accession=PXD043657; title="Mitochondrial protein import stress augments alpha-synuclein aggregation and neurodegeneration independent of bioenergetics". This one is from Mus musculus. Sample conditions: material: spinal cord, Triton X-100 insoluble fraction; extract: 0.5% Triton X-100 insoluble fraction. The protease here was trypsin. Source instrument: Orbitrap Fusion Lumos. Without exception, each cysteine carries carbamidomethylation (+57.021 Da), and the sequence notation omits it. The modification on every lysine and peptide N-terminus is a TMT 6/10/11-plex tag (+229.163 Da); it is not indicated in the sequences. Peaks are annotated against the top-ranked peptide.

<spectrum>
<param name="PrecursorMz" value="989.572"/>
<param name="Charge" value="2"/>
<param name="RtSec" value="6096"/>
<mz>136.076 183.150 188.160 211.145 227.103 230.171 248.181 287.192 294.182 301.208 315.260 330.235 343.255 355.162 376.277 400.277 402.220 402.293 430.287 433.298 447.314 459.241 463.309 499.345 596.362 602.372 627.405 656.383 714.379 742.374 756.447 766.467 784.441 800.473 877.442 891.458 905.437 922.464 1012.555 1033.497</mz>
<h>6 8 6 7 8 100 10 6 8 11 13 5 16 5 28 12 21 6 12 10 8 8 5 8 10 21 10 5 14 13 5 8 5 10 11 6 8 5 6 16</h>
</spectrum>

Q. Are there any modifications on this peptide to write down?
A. No, none.

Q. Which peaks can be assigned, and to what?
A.
  376.277 y1
  433.298 y2
  596.362 y3
  766.467 y5
  343.255 b1
  430.287 b2
  656.383 b4
  784.441 b5
  1012.555 b7
  315.260 a1
  402.293 a2
  499.345 a3
  756.447 a5
  355.162 internal PEQ
  136.076 Imm-Y
  230.171 tag ion

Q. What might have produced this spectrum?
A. ISPEQIDTVGIYGK - 99%
Apparently also in the isolation window: GDGPWYQFPTPEK/2 at m/z 990.52, with b2 402.220, b3 459.241, y3 602.372, b5 742.374, y5 800.473, b6 905.437, b7 1033.497